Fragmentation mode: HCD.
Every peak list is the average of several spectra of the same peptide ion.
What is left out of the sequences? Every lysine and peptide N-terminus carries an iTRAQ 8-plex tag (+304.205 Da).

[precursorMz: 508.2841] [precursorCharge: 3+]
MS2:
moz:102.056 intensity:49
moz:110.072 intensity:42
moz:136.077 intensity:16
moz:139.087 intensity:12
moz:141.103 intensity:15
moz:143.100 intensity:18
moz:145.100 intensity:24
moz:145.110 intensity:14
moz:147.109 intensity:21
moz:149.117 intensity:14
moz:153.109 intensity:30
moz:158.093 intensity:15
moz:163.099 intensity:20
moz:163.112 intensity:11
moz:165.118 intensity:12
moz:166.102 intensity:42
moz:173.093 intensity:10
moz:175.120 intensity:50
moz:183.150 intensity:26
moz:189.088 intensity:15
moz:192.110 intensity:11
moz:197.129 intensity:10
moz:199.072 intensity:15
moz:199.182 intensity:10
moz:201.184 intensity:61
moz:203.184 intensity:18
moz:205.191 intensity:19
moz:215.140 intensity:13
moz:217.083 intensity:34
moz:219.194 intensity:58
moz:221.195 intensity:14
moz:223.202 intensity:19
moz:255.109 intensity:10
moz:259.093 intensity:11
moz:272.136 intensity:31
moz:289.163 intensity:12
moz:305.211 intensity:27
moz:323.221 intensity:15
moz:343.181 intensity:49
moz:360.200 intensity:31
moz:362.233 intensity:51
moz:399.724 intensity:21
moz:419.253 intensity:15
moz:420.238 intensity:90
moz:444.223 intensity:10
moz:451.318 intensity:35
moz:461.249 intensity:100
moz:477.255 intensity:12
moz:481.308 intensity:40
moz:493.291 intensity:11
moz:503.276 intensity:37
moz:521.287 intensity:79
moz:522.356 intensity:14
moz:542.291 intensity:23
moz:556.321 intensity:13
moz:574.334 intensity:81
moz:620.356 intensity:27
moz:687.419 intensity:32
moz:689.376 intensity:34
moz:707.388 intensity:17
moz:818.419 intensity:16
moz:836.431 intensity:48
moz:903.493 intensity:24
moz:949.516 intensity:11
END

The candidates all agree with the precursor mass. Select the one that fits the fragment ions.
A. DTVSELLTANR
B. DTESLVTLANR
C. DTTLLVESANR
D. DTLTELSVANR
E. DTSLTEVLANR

DTVSELLTANR, option A. The b and y ions that match come to 13 for A, 7 for B, 5 for C, 5 for D and 5 for E.

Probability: 99%
Fragment ions: Imm-E = 102.056 | internal TA-CO = 145.100 | y1-NH3 = 158.093 | internal TA = 173.093 | y1 = 175.120 | internal SE-CO = 189.088 | internal LT-H2O = 197.129 | internal SE-H2O = 199.072 | internal LT = 215.140 | internal SE = 217.083 | y2-NH3 = 272.136 | y2 = 289.163 | whole tag = 305.211 | y3 = 360.200 | y7-H2O^2 = 399.724 | b1 = 420.238 | y4-NH3 = 444.223 | y4 = 461.249 | a2 = 493.291 | b2-H2O = 503.276 | b2 = 521.287 | y5-H2O = 556.321 | y5 = 574.334 | b3 = 620.356 | y6 = 687.419 | b4-H2O = 689.376 | b4 = 707.388 | b5-H2O = 818.419 | b5 = 836.431 | y8 = 903.493 | b6 = 949.516